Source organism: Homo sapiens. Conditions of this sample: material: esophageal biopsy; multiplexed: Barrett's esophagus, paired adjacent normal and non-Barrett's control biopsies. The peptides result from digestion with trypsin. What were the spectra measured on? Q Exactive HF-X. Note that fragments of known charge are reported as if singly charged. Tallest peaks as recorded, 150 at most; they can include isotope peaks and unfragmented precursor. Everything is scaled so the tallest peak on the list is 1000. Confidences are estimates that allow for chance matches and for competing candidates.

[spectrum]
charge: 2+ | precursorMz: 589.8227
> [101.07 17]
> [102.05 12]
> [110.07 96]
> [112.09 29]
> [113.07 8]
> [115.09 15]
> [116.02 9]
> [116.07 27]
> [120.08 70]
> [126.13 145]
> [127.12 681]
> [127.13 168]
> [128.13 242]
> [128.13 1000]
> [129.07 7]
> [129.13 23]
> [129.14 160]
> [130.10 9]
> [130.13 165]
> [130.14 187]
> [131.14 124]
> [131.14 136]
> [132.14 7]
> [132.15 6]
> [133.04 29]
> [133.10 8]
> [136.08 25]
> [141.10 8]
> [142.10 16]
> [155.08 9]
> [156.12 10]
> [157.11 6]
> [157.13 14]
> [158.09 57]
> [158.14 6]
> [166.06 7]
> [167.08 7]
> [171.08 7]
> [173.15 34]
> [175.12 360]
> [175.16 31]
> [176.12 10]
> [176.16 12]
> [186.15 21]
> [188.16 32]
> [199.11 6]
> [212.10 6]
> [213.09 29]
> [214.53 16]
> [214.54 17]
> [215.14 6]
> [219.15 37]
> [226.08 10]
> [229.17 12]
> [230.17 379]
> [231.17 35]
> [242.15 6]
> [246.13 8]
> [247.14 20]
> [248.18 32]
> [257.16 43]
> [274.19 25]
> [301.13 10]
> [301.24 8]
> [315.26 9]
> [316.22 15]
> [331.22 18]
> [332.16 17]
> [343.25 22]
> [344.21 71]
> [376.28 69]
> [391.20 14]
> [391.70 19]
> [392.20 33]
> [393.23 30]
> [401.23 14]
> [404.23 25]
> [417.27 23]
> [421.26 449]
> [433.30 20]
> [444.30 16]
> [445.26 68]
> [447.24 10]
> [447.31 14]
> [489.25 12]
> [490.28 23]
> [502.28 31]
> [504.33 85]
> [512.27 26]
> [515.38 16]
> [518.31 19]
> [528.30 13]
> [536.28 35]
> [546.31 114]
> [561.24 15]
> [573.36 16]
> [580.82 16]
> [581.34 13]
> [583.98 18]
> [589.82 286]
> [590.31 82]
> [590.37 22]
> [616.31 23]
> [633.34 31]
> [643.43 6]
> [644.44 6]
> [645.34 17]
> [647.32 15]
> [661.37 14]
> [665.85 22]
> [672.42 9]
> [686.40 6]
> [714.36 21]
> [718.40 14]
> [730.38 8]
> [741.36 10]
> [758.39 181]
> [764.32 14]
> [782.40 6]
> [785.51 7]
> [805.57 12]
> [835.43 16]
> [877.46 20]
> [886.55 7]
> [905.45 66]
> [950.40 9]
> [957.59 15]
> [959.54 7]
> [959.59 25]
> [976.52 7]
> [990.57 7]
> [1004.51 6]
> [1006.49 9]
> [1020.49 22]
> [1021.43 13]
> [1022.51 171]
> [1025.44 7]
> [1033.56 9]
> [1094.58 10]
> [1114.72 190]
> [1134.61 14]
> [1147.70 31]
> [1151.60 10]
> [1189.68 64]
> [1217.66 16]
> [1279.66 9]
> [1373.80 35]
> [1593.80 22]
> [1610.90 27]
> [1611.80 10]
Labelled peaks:
112.09: R-17 immonium
120.08: F immonium
126.13: tag reporter
127.12: tag reporter
127.13: tag reporter
128.13: tag reporter
128.13: tag reporter
129.13: tag reporter
129.14: tag reporter
130.13: tag reporter
130.14: tag reporter
131.14: tag reporter
131.14: tag reporter
132.14: tag reporter M+1
132.15: tag reporter M+1
157.11: y1-18
158.09: y1-17
175.12: y1
176.12: y1 M+1
199.11: internal TP
213.09: internal PN(deam)
219.15: internal FV-28
230.17: cleaved tag
231.17: cleaved tag M+1
247.14: internal FV
257.16: y2-17
274.19: y2
316.22: a1
344.21: b1
404.23: y3-17
417.27: a2
421.26: y3
445.26: b2
518.31: a3
528.30: b3-18
536.28: y4
546.31: b3
580.82: p-18(2+)
589.82: p(2+)
616.31: y5-17
633.34: y5
741.36: b5-17
758.39: b5
835.43: y7
877.46: a6
905.45: b6
Call: (tmt)-NTTPN(deam)FVR 99%
Modifications: a TMT 6/10/11-plex tag on the N-terminus and deamidation on N5
Chemical formula: C49[13C]4H84N13[15N]O16
Precursor error: +1.2 ppm
Explained intensity: 72%
Source protein: Myosin-11 (MYH11, P35749)
Protein positions: 670-677
Taxon: Homo sapiens
Order not fixed by the main ion series: none